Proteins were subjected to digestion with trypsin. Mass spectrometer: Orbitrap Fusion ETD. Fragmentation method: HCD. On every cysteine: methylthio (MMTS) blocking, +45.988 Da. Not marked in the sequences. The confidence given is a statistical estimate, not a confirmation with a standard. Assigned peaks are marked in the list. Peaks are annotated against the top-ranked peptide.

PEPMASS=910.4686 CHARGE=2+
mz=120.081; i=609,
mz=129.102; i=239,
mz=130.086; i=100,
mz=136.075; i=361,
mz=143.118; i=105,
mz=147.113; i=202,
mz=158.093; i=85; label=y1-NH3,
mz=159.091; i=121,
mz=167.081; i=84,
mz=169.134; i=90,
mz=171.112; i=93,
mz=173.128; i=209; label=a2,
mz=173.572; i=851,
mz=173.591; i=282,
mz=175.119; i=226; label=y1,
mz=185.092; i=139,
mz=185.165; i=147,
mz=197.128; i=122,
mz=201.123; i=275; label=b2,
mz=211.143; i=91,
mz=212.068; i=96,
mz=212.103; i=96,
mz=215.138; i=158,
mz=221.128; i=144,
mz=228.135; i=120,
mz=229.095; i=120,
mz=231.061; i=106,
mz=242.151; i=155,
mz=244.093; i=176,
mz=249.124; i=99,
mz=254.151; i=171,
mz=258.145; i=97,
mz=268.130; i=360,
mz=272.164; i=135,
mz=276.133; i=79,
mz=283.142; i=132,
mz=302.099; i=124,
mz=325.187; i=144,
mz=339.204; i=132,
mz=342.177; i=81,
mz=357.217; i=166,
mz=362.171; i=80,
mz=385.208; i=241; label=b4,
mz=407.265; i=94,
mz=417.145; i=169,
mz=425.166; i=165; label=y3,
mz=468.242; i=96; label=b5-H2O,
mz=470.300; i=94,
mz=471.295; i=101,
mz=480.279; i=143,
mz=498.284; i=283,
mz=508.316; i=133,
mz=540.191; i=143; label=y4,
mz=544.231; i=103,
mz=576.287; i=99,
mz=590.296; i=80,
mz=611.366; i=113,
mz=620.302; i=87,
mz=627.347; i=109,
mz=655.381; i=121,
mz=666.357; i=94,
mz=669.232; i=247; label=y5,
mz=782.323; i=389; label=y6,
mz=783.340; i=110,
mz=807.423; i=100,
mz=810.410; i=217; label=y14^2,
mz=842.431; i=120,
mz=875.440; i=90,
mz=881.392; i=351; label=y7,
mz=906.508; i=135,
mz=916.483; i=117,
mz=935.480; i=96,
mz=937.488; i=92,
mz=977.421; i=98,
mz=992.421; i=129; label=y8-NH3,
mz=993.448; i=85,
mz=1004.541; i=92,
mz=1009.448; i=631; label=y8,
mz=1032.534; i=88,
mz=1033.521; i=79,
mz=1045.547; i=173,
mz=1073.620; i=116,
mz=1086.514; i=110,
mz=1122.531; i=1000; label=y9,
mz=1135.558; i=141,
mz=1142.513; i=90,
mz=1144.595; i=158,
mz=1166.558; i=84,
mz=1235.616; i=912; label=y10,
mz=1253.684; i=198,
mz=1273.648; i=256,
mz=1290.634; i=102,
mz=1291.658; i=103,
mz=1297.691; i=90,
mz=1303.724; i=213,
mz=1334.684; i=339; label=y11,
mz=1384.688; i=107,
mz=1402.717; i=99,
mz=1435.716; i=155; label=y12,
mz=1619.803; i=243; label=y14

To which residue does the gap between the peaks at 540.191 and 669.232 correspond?
The gap equals 129.041 and corresponds to glutamate (E), which has a residue mass of 129.043.

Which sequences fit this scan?
* VTPSTVLLQVLEDTCR 99%

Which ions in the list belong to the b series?
b2 and b4.

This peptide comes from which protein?
Tether containing UBX domain for GLUT4 (Aspscr1, Q8VBT9), residues 26 to 41.

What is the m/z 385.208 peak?
Peak m/z 385.208 -> b4: the first 4 residues (VTPS), charge 1+.